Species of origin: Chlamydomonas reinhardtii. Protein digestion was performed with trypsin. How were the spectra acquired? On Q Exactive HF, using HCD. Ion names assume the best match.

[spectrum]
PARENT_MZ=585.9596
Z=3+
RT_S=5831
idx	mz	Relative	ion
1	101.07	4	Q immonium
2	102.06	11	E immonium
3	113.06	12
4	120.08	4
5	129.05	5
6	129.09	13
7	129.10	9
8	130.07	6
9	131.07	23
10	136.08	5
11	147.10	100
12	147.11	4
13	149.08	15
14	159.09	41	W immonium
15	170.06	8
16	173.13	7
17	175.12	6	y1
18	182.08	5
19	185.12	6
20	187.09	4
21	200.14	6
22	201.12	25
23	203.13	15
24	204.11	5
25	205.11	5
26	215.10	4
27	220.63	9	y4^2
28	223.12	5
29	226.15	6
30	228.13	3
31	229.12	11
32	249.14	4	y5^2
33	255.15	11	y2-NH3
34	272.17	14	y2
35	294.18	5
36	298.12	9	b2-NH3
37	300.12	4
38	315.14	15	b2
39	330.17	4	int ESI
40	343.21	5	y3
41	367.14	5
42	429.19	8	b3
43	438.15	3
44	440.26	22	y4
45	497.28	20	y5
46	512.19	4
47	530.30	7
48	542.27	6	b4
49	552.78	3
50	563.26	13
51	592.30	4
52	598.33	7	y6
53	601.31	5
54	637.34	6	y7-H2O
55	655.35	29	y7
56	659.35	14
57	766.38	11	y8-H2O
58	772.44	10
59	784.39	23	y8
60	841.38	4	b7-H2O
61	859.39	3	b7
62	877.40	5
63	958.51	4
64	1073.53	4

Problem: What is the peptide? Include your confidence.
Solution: WQNITESIEGTGPAPR
Confidence: 0.99
Other candidates: none in contention

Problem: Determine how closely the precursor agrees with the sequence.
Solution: That is an error of -1.0 ppm, since the calculated m/z is 585.9602.

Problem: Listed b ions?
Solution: b2, b3, b4 and b7.